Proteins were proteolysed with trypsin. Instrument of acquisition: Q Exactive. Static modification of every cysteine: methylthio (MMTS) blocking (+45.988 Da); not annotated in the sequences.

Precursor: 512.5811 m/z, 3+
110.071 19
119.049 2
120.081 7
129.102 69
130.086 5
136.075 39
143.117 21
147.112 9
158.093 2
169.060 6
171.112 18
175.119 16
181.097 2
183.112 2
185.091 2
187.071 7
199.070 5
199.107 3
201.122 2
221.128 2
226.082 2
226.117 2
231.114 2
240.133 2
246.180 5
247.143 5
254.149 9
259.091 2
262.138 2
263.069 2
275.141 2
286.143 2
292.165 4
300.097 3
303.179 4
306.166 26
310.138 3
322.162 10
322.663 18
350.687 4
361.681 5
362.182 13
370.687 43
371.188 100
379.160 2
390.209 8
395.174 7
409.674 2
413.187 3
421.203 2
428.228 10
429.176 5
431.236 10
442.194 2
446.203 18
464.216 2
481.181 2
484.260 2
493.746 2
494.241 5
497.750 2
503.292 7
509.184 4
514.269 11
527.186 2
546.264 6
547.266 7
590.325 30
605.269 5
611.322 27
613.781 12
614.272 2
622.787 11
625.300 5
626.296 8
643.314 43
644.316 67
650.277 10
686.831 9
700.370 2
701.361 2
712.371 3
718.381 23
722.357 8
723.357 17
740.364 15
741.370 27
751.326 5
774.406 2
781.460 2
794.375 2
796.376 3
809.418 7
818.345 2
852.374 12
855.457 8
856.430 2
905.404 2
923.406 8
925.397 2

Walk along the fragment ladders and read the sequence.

For precursor m/z 512.5811 and charge 3+: neutral mass 1534.721 Da.

From the C-terminus, the y series, with water plus one proton (19.018) as its origin:
y1 175.119: +156.101 = R
y2 303.179: +128.060 = Q
y3 390.209: +87.030 = S
y4 503.292: +113.083 = L/I
y5 590.325: +87.033 = S
y6 718.381: +128.056 = Q
y7 855.457: +137.076 = H
Whole peptide (MH+) minus the last y ion: 680.27 = unidentified residues

From the N-terminus, the b series, with one proton (1.007) as its origin:
b2 292.165: +291.158 = a gap consistent with K + Y
b3 421.203: +129.038 = E
b 818.345: +397.142 = unidentified residues

The complement of y 855.457 lies 260.08 from b 421.203: a gap consistent with E + M

These steps get as far as (291.158 Da)E(260.08 Da)HQSLSQR, leaving the gaps open. Each L may be isoleucine.

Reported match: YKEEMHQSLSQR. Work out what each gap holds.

Gap 291.158 -> YK (291.158)
Gap 260.08 -> EM (260.083)
Peptide mass: 1534.720 Da (calculated).

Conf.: firm
Peak annotations:
* 136.08 = immonium Y
* 590.33 = y5
* 718.38 = y6
* 110.07 = immonium H
* 175.12 = y1
* 613.78 = y10-H2O++
* 622.79 = y10++
* 428.23 = y7++
* 686.83 = y11++
* 855.46 = y7
* 390.21 = y3
* 503.29 = y4
* 292.17 = b2
* 303.18 = y2
* 350.69 = y6-H2O++
* 158.09 = y1-NH3
* 409.67 = b6++
* 701.36 = y6-NH3
* 493.75 = y8++
* 614.27 = y10-NH3++
* 275.14 = b2-NH3
* 700.37 = y6-H2O
* 421.20 = b3
* 818.35 = b6